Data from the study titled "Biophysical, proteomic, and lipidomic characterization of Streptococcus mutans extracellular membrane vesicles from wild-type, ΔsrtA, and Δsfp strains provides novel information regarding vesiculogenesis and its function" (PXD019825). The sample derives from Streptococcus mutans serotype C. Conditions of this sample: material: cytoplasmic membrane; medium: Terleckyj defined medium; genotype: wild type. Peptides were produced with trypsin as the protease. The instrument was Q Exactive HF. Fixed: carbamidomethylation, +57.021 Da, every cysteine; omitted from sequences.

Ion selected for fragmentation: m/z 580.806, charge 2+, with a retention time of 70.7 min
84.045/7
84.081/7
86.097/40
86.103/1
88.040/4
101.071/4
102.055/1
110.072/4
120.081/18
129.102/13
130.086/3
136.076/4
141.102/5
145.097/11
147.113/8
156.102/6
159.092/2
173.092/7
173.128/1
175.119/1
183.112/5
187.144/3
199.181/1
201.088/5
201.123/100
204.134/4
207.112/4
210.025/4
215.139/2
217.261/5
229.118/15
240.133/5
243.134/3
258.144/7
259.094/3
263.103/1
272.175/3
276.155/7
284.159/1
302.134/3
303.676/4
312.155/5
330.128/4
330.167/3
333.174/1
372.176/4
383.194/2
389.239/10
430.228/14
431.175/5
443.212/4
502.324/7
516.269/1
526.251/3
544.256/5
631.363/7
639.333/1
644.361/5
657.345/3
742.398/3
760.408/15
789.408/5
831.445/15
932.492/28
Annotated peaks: 147.11: y1 +K, 276.16: y2 +E, 389.24: y3 +L, 502.32: y4 +L, 631.36: y5 +E, 760.41: y6 +E, 831.45: y7 +A, 932.49: y8 +T, 229.12: b2 +DI, 330.17: b3 +T, 129.10: y1-H2O, 130.09: y1-NH3, 258.14: y2-H2O, 742.40: y6-H2O, 312.16: b3-H2O, 383.19: b4-H2O, 88.04: a1, 201.12: a2, 145.10: int TA-CO, 173.09: int TA, 187.14: int IT-CO, 201.09: int AE, 215.14: int IT, 243.13: int EL, 259.09: int EE, 302.13: int TAE, 330.13: int AEE, 372.18: int EEL, 431.18: int TAEE, 443.21: int AEEL, 84.05: immonium E-H2O, 84.08: immonium K-NH3, 86.10: immonium L/I, 102.06: immonium E
Candidates, best first:
  DITAEELLEK 99%
Molecular formula: C50H85N11O20
Monoisotopic mass: 1159.5972 Da
Matched intensity: 74%
Backbone bonds with an ion: 8 of 9
Taxon: Streptococcus mutans
Neutral mass: 1159.597 Da